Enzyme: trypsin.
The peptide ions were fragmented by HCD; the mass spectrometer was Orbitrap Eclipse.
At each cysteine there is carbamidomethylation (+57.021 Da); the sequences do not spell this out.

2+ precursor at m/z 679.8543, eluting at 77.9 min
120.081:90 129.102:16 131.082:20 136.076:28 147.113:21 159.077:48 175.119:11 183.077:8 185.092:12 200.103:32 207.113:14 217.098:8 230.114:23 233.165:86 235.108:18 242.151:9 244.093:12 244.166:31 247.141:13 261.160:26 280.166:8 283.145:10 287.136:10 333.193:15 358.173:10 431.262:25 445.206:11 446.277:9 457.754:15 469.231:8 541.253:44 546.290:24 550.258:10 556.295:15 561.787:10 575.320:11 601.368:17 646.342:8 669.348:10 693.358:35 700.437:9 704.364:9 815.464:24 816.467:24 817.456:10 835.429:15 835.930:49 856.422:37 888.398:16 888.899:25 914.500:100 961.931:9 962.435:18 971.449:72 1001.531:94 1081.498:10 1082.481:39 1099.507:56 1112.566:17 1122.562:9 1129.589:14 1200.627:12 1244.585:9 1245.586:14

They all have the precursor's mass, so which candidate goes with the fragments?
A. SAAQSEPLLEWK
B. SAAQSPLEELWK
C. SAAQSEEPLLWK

Candidate B.

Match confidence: 99%
Identified fragments: y1-H2O 129.102 | a2 131.082 | y1 147.113 | b2 159.077 | b3 230.114 | internal AQS 287.136 | y2 333.193 | b4 358.173 | b5 445.206 | y3 446.277 | y7++ 457.754 | internal PLEE 469.231 | y9-H2O++ 556.295 | y4 575.320 | y5 704.364 | y7 914.500 | y8 1001.531 | y9-NH3 1112.566 | y9 1129.589 | y10 1200.627
Likely co-fragmented peptide: FLQDYFDGNLK, 2+, precursor 680.33. Ions: b2 261.160 | y4 431.262 | y5 546.290 | y6 693.358 | y7 856.422 | y8 971.449 | y9 1099.507